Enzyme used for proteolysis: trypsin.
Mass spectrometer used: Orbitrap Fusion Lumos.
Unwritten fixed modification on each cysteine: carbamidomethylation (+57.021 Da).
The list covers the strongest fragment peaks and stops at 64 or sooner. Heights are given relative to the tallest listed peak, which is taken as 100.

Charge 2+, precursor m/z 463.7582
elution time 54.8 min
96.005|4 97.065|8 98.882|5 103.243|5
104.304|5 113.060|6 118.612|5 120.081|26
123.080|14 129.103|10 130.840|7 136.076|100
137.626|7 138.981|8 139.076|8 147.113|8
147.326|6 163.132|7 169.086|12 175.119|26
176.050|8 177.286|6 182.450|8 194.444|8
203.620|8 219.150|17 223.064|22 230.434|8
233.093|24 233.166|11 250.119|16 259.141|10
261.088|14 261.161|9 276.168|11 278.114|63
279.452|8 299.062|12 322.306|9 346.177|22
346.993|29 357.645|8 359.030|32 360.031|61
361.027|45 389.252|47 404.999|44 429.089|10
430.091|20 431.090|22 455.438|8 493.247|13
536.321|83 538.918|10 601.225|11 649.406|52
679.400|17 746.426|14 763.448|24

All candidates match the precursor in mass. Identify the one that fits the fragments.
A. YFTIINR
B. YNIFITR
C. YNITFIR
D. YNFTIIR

B fits best.

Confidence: 99%
Ions assigned: imm F = 120.081; imm Y = 136.076; y1 = 175.119; internal IF-CO = 233.166; a2 = 250.119; y2-NH3 = 259.141; b2-NH3 = 261.088; internal IF = 261.161; y2 = 276.168; b2 = 278.114; y3 = 389.252; y4 = 536.321; y5 = 649.406; y6-NH3 = 746.426; y6 = 763.448